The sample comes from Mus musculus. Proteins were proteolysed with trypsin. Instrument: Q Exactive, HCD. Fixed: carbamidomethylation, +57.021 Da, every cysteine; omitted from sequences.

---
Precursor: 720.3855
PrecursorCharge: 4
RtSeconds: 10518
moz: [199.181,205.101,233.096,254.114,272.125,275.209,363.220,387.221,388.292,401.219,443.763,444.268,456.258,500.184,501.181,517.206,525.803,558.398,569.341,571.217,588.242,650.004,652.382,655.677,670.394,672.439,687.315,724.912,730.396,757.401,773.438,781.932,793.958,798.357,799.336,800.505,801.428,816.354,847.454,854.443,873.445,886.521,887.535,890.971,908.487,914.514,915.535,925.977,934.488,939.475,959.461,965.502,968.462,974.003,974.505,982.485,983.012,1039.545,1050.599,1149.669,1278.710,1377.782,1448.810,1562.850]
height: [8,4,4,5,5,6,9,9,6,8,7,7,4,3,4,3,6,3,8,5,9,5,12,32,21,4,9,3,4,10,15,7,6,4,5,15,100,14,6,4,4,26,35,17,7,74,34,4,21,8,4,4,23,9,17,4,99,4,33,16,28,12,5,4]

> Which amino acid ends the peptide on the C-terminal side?
K = lysine.

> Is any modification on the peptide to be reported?
No, there is none to report.

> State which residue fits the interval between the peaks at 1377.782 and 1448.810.
Subtraction gives 71.028, which matches the residue mass of alanine (A) (71.037).

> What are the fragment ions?
205.101 = internal TM-CO, 233.096 = internal TM, 254.114 = internal PSS-H2O, 272.125 = internal PSS, 275.209 = y(2), 388.292 = y(3), 401.219 = b(7)^2, 444.268 = y(9)^2, 456.258 = b(4), 517.206 = internal PSSMN, 525.803 = y(10)^2, 558.398 = y(5), 569.341 = b(5), 588.242 = internal PSSMNA, 652.382 = b(6)-H2O, 655.677 = y(19)^3, 670.394 = b(6), 672.439 = y(6), 724.912 = y(14)^2, 773.438 = a(7), 781.932 = y(15)^2, 800.505 = y(8), 801.428 = b(7), 847.454 = y(16)^2, 886.521 = a(8), 887.535 = y(9), 890.971 = y(17)^2, 914.514 = b(8), 925.977 = y(18)-NH3^2, 934.488 = y(18)^2, 974.003 = y(19)-H2O^2, 974.505 = y(19)-NH3^2, 983.012 = y(19)^2, 1039.545 = y(20)^2, 1050.599 = y(10), 1149.669 = y(11), 1278.710 = y(12), 1377.782 = y(13), 1448.810 = y(14), 1562.850 = y(15)

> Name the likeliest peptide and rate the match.
ADRIITMLPSSMNAVEVYSGANGILKK (very high)